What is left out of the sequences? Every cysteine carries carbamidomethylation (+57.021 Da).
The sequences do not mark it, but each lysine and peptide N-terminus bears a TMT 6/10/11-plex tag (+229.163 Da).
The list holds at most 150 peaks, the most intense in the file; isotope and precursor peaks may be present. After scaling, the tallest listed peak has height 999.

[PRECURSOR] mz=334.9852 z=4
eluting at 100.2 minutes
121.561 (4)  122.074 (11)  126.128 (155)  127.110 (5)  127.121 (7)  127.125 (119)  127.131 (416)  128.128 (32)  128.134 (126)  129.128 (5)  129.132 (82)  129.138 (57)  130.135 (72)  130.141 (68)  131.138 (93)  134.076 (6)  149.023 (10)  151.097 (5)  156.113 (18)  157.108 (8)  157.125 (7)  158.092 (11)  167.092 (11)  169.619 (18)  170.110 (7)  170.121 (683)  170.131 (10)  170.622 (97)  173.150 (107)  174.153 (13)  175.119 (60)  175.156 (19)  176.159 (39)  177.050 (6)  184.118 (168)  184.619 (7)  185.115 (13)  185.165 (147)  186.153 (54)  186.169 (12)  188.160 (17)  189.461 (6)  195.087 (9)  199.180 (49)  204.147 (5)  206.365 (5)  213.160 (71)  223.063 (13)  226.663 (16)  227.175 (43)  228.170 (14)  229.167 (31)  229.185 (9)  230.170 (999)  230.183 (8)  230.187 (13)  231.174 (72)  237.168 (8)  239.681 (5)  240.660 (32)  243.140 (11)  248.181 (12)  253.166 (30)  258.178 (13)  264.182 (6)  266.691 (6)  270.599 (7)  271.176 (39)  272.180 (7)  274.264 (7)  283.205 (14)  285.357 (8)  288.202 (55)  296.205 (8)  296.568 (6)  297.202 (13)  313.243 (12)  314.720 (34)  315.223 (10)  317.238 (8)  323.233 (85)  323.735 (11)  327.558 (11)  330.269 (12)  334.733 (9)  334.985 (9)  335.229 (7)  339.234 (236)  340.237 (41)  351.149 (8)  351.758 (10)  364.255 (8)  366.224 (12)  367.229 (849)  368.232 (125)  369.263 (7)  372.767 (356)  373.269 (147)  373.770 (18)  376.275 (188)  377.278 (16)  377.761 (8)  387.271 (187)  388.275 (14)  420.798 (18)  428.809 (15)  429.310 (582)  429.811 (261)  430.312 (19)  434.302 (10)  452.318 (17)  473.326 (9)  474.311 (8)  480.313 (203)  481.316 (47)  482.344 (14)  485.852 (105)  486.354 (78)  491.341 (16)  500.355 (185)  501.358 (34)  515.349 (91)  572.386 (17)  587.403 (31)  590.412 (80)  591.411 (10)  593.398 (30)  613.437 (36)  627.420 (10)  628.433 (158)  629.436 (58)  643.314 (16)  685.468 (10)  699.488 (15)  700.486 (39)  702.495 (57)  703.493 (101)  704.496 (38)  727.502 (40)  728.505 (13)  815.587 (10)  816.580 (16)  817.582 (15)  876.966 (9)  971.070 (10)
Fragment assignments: 376.275 (y1 +K) | 266.691 (y2++ +R) | 323.233 (y3++ +L) | 372.767 (y4++ +V) | 429.310 (y5++ +L) | 485.852 (y6++ +L) | 367.229 (b1 +H) | 184.118 (b1++) | 480.313 (b2 +L) | 240.660 (b2++) | 593.398 (b3 +L) | 297.202 (b3++) | 515.349 (y2-NH3) | 258.178 (y2-NH3++) | 628.433 (y3-NH3) | 314.720 (y3-NH3++) | 727.502 (y4-NH3) | 364.255 (y4-NH3++) | 420.798 (y5-NH3++) | 339.234 (a1) | 452.318 (a2) | 334.985 (precursor++++) | 185.165 (internal-LV-CO) | 199.180 (internal-LL-CO) | 213.160 (internal-LV) | 227.175 (internal-LL) | 369.263 (internal-VLR) | 482.344 (internal-LVLR) | 230.170 (tag ion) | 126.128 (reporter) | 127.121 (reporter) | 127.125 (reporter) | 127.131 (reporter) | 128.128 (reporter) | 128.134 (reporter) | 129.128 (reporter) | 129.132 (reporter) | 129.138 (reporter) | 130.135 (reporter) | 130.141 (reporter) | 131.138 (reporter) | 184.619 (b1++ 13C) | 186.169 (internal-LV-CO 13C) | 231.174 (tag ion 13C) | 315.223 (y3-NH3++ 13C) | 323.735 (y3++ 13C) | 340.237 (a1 13C) | 368.232 (b1 13C) | 373.269 (y4++ 13C) | 373.770 (y4++ 13C2) | 377.278 (y1 13C) | 429.811 (y5++ 13C) | 430.312 (y5++ 13C2) | 481.316 (b2 13C) | 486.354 (y6++ 13C) | 629.436 (y3-NH3 13C) | 728.505 (y4-NH3 13C)
What it could be: {"HLLVLRK": 0.98}
Mods: only the fixed ones | Precursor error: -0.2 ppm | Share of listed intensity explained: 72% | Cleavages seen: 6 of 6 | From protein: Carnitine O-palmitoyltransferase 2, mitochondrial (CPT2, P23786) | Organism: Homo sapiens

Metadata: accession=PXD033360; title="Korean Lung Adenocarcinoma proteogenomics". The origin of the sample is Homo sapiens. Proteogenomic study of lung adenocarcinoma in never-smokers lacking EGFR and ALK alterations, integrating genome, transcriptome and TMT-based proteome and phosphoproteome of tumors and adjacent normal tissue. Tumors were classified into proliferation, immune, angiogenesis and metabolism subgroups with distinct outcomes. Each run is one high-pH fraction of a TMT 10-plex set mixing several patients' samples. Conditions of this sample: material: lung tissue; clinical group: never-smoker lung adenocarcinoma without EGFR or ALK alteration; extract: tryptic peptides, high-pH reversed-phase fraction, global proteome; fraction: 10. enzyme=trypsin. Fragmentation by HCD; spectra measured on Q Exactive.